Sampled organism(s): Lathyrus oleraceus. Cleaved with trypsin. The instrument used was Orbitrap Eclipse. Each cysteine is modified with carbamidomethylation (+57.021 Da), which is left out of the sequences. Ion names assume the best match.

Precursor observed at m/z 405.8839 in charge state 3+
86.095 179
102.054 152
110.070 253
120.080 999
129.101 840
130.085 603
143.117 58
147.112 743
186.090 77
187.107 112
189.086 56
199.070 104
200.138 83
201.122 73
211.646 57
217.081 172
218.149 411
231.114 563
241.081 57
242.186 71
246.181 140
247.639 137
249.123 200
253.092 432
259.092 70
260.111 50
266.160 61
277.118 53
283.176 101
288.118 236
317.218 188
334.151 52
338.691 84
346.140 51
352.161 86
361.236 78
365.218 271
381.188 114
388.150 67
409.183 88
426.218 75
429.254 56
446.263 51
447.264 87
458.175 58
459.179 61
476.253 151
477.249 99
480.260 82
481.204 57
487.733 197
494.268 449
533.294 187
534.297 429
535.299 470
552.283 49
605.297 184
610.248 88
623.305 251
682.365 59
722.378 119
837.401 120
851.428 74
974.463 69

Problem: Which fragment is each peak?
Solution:
  86.095 imm(L/I)
  102.054 imm(E)
  110.070 imm(H)
  120.080 imm(F)
  129.101 y1-H2O
  130.085 y1-NH3
  147.112 y1
  200.138 y2-H2O
  201.122 y2-NH3
  218.149 y2
  241.081 internal-EE-H2O
  242.186 b2
  247.639 b4++
  249.123 internal-EF-CO
  253.092 internal-HD
  259.092 internal-EE
  266.160 internal-KH
  277.118 internal-EF
  352.161 internal-HDV
  361.236 b3-H2O
  365.218 y3
  381.188 internal-KHD
  426.218 b7++
  476.253 b4-H2O
  477.249 b4-NH3
  480.260 internal-KHDV
  481.204 internal-HDVE
  487.733 y8++
  494.268 b4
  605.297 y5-H2O
  623.305 y5
  722.378 b6
  837.401 y7
  851.428 b7
  974.463 y8

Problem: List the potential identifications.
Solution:
1. LKHDVEEFAK 0.99

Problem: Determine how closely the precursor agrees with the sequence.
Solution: m/z calculated: 405.8838. Resulting error: +0.3 ppm.

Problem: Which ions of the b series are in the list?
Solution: b2, b4, b6 and b7.

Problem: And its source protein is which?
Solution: Serine hydroxymethyltransferase, mitochondrial (P34899, Pisum sativum), residues 493 to 502 (other genes whose proteins hold it: 1).